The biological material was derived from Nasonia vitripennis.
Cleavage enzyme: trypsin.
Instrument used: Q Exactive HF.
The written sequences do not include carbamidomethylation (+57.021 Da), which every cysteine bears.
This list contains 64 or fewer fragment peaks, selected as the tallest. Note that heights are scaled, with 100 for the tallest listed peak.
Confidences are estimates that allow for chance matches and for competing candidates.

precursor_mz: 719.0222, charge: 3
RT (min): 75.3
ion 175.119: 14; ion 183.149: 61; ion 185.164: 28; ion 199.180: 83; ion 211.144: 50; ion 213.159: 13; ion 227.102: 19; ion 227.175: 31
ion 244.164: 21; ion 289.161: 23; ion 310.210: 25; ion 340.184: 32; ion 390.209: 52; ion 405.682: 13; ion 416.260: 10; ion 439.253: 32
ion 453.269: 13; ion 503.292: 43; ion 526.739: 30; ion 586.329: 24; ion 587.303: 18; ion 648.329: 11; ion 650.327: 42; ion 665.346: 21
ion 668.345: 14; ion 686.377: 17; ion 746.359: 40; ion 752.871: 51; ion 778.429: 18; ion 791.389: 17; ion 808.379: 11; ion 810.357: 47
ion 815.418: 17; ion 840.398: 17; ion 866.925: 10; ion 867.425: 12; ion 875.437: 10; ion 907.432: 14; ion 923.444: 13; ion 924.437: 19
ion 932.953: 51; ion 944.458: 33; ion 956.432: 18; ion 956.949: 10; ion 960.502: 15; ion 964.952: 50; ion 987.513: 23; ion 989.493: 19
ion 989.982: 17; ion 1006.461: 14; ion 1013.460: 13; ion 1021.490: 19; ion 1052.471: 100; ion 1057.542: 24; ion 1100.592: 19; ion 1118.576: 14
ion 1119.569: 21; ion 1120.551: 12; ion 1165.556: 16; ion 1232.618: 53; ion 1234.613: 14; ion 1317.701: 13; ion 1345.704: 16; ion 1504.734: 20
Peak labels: 175.119 y1, 289.161 y3, 390.209 y4, 503.292 y5, 650.327 y6, 810.357 y7, 405.682 y7++, 923.444 y8, 907.432 y16++, 964.952 y17++, 1021.490 y18++, 227.175 b2, 960.502 b8, 1118.576 b10, 1232.618 b11, 1345.704 b12, 586.329 y6-CH4SO, 746.359 y7-CH4SO, 875.437 y16-CH4SO++, 932.953 y17-CH4SO++, 956.432 y17-NH3++, 989.493 y18-CH4SO++, 199.180 a2
What it could be: {"ILDSIRFDTGNLCM(ox)ITGGR": 0.90}
Mods: oxidation on M14
Formula: C90H151N27O30S2
Theoretical neutral mass: 2154.0562 Da
Mass error: -5.3 ppm
Bonds covered: 12 of 18
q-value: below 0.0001
Species: Nasonia vitripennis
Likely interfering peptide: IVPIVEPEILPDGDHDLQR (3+, m/z 719.05): 213.159 b2, 310.210 b3, 416.260 y3, 668.345 y5, 840.398 y7, 1052.471 y9, 1165.556 y10, 1504.734 y13